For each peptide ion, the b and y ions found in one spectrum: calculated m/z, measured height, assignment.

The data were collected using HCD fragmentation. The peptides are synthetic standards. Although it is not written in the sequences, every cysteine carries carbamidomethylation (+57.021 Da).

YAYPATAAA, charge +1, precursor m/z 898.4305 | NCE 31
161.092, 92 [y2]
235.108, 256 [b2]
333.177, 157 [y4]
398.171, 121 [b3]
495.224, 109 [b4]
501.267, 999 [y6]
664.330, 301 [y7]
738.346, 127 [b7]

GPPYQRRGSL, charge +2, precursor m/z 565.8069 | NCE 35
132.102, 83 [y1]
155.081, 999 [b2]
252.134, 162 [b3]
428.233, 285 [b7^2]
432.257, 118 [y4]
456.744, 112 [b8^2]
488.770, 210 [y8^2]
500.260, 554 [b9^2]
537.296, 241 [y9^2]
588.358, 96 [y5]
976.532, 447 [y8]

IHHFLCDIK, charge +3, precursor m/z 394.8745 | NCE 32
147.113, 963 [y1]
194.608, 25 [b3^2]
251.150, 313 [b2]
260.197, 999 [y2]
268.142, 64 [b4^2]
324.684, 80 [b5^2]
375.224, 104 [y3]
388.209, 711 [b3]
404.700, 23 [b6^2]
462.213, 72 [b7^2]
466.737, 159 [y7^2]
535.266, 721 [y8^2]
648.339, 277 [y5]
795.407, 263 [y6]
923.419, 66 [b7]
932.466, 105 [y7]

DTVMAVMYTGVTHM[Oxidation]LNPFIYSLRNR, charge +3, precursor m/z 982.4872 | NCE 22
175.119, 168 [y1]
316.150, 402 [b3]
447.191, 213 [b4]
518.228, 619 [b5]
617.296, 426 [b6]
748.337, 271 [b7]
838.938, 157 [y13^2]
889.462, 360 [y14^2]
967.507, 711 [y16^2]
1018.031, 582 [y17^2]
1099.562, 762 [y18^2]
1165.083, 999 [y19^2]
1214.617, 659 [y20^2]
1250.135, 585 [y21^2]
1315.656, 368 [y22^2]

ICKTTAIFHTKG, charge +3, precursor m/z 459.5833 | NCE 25
204.134, 53 [y2]
221.624, 73 [y4^2]
274.122, 231 [b2]
295.158, 212 [y5^2]
302.660, 16 [b5^2]
305.182, 144 [y3]
338.178, 60 [b6^2]
351.700, 109 [y6^2]
387.219, 46 [y7^2]
394.720, 57 [b7^2]
437.743, 30 [y8^2]
442.241, 296 [y4]
468.255, 20 [b8^2]
488.267, 148 [y9^2]
503.265, 20 [b4]
536.784, 40 [b9^2]
552.314, 819 [y10^2]
587.308, 33 [b10^2]
589.309, 432 [y5]
604.312, 23 [b5]
632.329, 999 [y11^2]
675.349, 294 [b6]
702.393, 148 [y6]
773.430, 78 [y7]
788.433, 96 [b7]
874.478, 76 [y8]
935.502, 30 [b8]
975.526, 122 [y9]

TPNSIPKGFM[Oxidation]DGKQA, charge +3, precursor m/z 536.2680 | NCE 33
199.108, 385 [b2]
218.114, 284 [y2]
400.183, 225 [b4]
403.230, 144 [y4]
513.267, 196 [b5]
518.257, 187 [y5]
547.769, 999 [y10^2]
604.311, 177 [y11^2]
647.827, 260 [y12^2]
665.292, 107 [y6]
695.345, 93 [b13^2]
704.848, 428 [y13^2]
753.375, 131 [y14^2]
1094.530, 221 [y10]

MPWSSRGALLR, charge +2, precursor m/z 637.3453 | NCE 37
175.119, 999 [y1]
229.101, 91 [b2]
288.203, 41 [y2]
415.180, 94 [b3]
430.259, 72 [y8^2]
437.205, 30 [b8^2]
523.299, 61 [y9^2]
529.346, 201 [y5]
550.289, 33 [b10^2]
571.825, 279 [y10^2]
745.345, 47 [b6]
859.511, 29 [y8]
873.404, 66 [b8]
986.488, 180 [b9]
1099.572, 156 [b10]

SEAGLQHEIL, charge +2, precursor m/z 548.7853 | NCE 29
132.102, 214 [y1]
217.082, 999 [b2]
245.186, 48 [y2]
288.119, 165 [b3]
345.140, 66 [b4]
362.175, 15 [b7^2]
374.229, 5 [y3]
376.719, 8 [y6^2]
405.229, 4 [y7^2]
426.696, 140 [b8^2]
440.748, 56 [y8^2]
458.225, 29 [b5]
483.238, 24 [b9^2]
505.269, 5 [y9^2]
511.287, 159 [y4]
586.283, 11 [b6]
639.346, 78 [y5]
723.342, 32 [b7]
752.430, 51 [y6]
809.452, 268 [y7]
852.385, 278 [b8]
880.489, 549 [y8]
965.469, 149 [b9]
1009.531, 9 [y9]

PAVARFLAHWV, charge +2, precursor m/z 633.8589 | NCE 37
118.086, 60 [y1]
169.097, 149 [b2]
268.166, 77 [b3]
304.166, 145 [y2]
413.750, 118 [b8^2]
482.280, 219 [b9^2]
575.319, 66 [b10^2]
625.346, 65 [y5]
755.456, 140 [b7]
826.493, 999 [b8]
963.552, 519 [b9]
999.552, 89 [y8]

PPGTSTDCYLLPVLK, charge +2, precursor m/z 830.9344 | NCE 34
147.113, 340 [y1]
195.113, 43 [b2]
252.134, 69 [b3]
260.197, 629 [y2]
353.182, 106 [b4]
359.265, 70 [y3]
440.214, 49 [b5]
456.318, 999 [y4]
541.262, 34 [b6]
569.402, 103 [y5]
656.289, 208 [b7]
782.408, 73 [y14^2]
816.319, 111 [b8]
979.383, 275 [b9]
1092.467, 328 [b10]
1120.607, 36 [y9]
1205.551, 291 [b11]
1401.672, 40 [b13]

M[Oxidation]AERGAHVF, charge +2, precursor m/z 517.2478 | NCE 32
166.086, 68 [y1]
219.080, 9 [b2]
265.155, 117 [y2]
316.645, 14 [b6^2]
385.174, 999 [b7^2]
402.214, 15 [y3]
434.708, 160 [b8^2]
504.223, 10 [b4]
632.282, 236 [b6]
686.373, 10 [y6]
769.341, 447 [b7]
815.416, 22 [y7]
868.409, 9 [b8]
886.453, 16 [y8]

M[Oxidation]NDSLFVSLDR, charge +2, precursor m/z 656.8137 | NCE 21
175.119, 71 [y1]
262.086, 300 [b2]
290.146, 144 [y2]
377.113, 337 [b3]
403.230, 133 [y3]
464.145, 188 [b4]
490.262, 999 [y4]
577.229, 194 [b5]
589.330, 507 [y5]
724.297, 188 [b6]
736.399, 853 [y6]
823.365, 273 [b7]
849.483, 260 [y7]
910.398, 41 [b8]
936.515, 386 [y8]
1023.482, 20 [b9]
1051.542, 328 [y9]
1138.509, 31 [b10]
1165.585, 58 [y10]

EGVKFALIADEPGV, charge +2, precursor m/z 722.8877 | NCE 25
118.086, 3 [y1]
175.108, 22 [y2]
187.071, 10 [b2]
272.160, 999 [y3]
286.140, 6 [b3]
401.203, 30 [y4]
414.235, 6 [b4]
429.758, 6 [b8^2]
465.276, 5 [b9^2]
516.230, 9 [y5]
522.790, 16 [b10^2]
561.303, 9 [b5]
587.267, 60 [y6]
632.340, 25 [b6]
635.838, 6 [b12^2]
664.348, 8 [b13^2]
700.351, 25 [y7]
745.424, 46 [b7]
813.435, 9 [y8]
858.508, 114 [b8]
884.472, 3 [y9]
929.545, 46 [b9]
1031.541, 2 [y10]
1044.572, 46 [b10]
1159.636, 3 [y11]
1173.615, 316 [b11]
1327.689, 3 [b13]

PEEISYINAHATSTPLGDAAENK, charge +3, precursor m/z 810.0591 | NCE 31
147.113, 325 [y1]
227.103, 999 [b2]
261.156, 424 [y2]
356.145, 953 [b3]
461.235, 128 [y4]
469.229, 375 [b4]
532.273, 234 [y5]
577.777, 163 [b10^2]
706.344, 232 [y14^2]
817.405, 135 [y8]
914.458, 609 [y9]
980.474, 525 [y19^2]
1015.505, 193 [y10]
1037.016, 179 [y20^2]
1101.537, 296 [y21^2]
1102.537, 434 [y11]
1166.059, 154 [y22^2]
1203.585, 334 [y12]
1274.622, 251 [y13]
1411.681, 126 [y14]